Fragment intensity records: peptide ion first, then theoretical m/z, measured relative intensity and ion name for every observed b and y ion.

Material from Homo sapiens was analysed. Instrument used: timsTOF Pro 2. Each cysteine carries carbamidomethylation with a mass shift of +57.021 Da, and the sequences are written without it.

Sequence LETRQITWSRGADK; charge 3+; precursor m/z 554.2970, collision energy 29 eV
#1 314.674=500 = b5²⁺
#2 371.216=525 = b6²⁺
#3 390.198=342 = y4
#4 410.209=787 = y7²⁺
#5 421.740=1000 = b7²⁺
#6 460.733=787 = y8²⁺
#7 500.283=456 = b4
#8 517.275=540 = y9²⁺
#9 546.299=188 = y5
#10 558.296=45 = b9²⁺
#11 628.341=297 = b5
#12 633.331=257 = y6
#13 636.346=411 = b10²⁺
#14 659.355=317 = y11²⁺
#15 664.857=664 = b11²⁺
#16 700.376=842 = b12²⁺
#17 709.879=560 = y12²⁺
#18 741.425=748 = b6
#19 757.889=777 = b13²⁺
#20 774.400=579 = y13²⁺
#21 819.411=332 = y7
#22 842.473=381 = b7
#23 920.458=282 = y8

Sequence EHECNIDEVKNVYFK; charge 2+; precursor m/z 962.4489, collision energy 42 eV
#1 267.109=1000 = b2
#2 783.309=133 = b6
#3 798.451=444 = y6
#4 897.519=733 = y7
#5 898.336=407 = b7
#6 1027.379=459 = b8
#7 1630.717=689 = b13

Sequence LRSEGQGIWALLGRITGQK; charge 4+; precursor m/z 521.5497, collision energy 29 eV
#1 433.241=201 = y4
#2 436.769=280 = y8²⁺
#3 486.267=388 = b4
#4 493.311=431 = y9²⁺
#5 514.270=138 = b9²⁺
#6 528.830=744 = y10²⁺
#7 543.289=303 = b5
#8 606.330=290 = b11²⁺
#9 621.870=1000 = y11²⁺
#10 671.347=164 = b6
#11 702.426=283 = y6
#12 706.922=829 = y13²⁺
#13 728.369=526 = b7
#14 759.447=280 = y7
#15 841.453=497 = b8
#16 872.531=487 = y8
#17 985.615=158 = y9
#18 1027.532=30 = b9
#19 1056.652=148 = y10
#20 1098.569=270 = b10

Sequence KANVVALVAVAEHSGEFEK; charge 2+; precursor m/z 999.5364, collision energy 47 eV
#1 276.155=929 = y2
#2 413.251=876 = b4
#3 583.356=699 = b6
#4 609.288=850 = y5
#5 696.320=1000 = y6
#6 696.440=664 = b7
#7 795.509=566 = b8
#8 833.379=841 = y7
#9 866.546=451 = b9
#10 962.421=743 = y8
#11 965.614=690 = b10
#12 1132.527=814 = y10
#13 1165.694=327 = b12
#14 1203.564=522 = y11
#15 1302.753=478 = b13
#16 1415.717=425 = y13

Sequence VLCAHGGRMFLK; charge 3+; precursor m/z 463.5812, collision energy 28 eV
#1 213.160=329 = b2
#2 260.197=257 = y2
#3 373.190=260 = b3
#4 407.265=254 = y3
#5 473.258=897 = y8²⁺
#6 491.739=583 = b9²⁺
#7 508.777=314 = y9²⁺
#8 538.306=293 = y4
#9 588.792=218 = y10²⁺
#10 645.334=1000 = y11²⁺
#11 751.428=211 = y6
#12 808.450=550 = y7
#13 945.509=326 = y8
#14 1016.546=314 = y9

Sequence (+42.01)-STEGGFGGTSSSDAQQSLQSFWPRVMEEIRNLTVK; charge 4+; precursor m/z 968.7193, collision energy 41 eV
#1 360.140=23 = b3
#2 417.162=519 = b4
#3 474.183=1000 = b5
#4 621.251=392 = b6
#5 678.273=127 = b7
#6 735.294=131 = b8
#7 792.948=231 = y13²⁺
#8 836.342=104 = b9
#9 885.988=203 = y14²⁺
#10 959.522=216 = y15²⁺
#11 1167.125=206 = y19²⁺
#12 1231.155=248 = y20²⁺
#13 1331.735=97 = y11
#14 1388.216=112 = y23²⁺

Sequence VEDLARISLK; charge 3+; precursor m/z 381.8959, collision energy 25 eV
#1 260.197=562 = y2
#2 400.771=1000 = y7²⁺
#3 457.229=426 = b4
#4 458.285=840 = y8²⁺
#5 522.806=527 = y9²⁺
#6 616.414=142 = y5
#7 684.367=550 = b6
#8 687.451=627 = y6
#9 800.535=391 = y7

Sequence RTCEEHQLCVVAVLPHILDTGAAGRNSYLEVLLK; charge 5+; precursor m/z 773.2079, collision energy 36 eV
#1 407.169=444 = b6²⁺
#2 471.198=413 = b7²⁺
#3 472.349=570 = y4
#4 527.740=310 = b8²⁺
#5 547.229=182 = b4
#6 601.392=176 = y5
#7 607.756=349 = b9²⁺
#8 657.290=341 = b10²⁺
#9 676.272=140 = b5
#10 706.824=355 = b11²⁺
#11 714.476=140 = y6
#12 717.409=335 = y13²⁺
#13 742.343=598 = b12²⁺
#14 745.920=262 = y14²⁺
#15 791.877=215 = b13²⁺
#16 796.444=232 = y15²⁺
#17 813.331=335 = b6
#18 848.419=344 = b14²⁺
#19 853.957=196 = y16²⁺
#20 877.539=156 = y7
#21 910.499=1000 = y17²⁺
#22 941.389=165 = b7
#23 964.571=126 = y8
#24 965.475=224 = b16²⁺
#25 967.041=413 = y18²⁺
#26 1022.017=310 = b17²⁺
#27 1035.571=413 = y19²⁺
#28 1054.474=243 = b8
#29 1078.559=307 = b18²⁺
#30 1084.097=215 = y20²⁺
#31 1140.639=232 = y21²⁺
#32 1190.173=123 = y22²⁺
#33 1275.226=81 = y24²⁺
#34 1362.774=156 = y12

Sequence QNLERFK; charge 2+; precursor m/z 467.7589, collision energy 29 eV
#1 243.109=299 = b2
#2 294.181=551 = y2
#3 450.282=1000 = y3
#4 579.325=576 = y4
#5 692.409=312 = y5
#6 788.405=221 = b6
#7 806.452=427 = y6

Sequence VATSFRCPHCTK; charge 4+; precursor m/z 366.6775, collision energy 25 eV
#1 248.160=287 = y2
#2 408.191=490 = y3
#3 545.250=892 = y4
#4 553.255=382 = y8²⁺
#5 596.771=1000 = y9²⁺
#6 642.303=586 = y5
#7 647.295=637 = y10²⁺
#8 958.435=561 = y7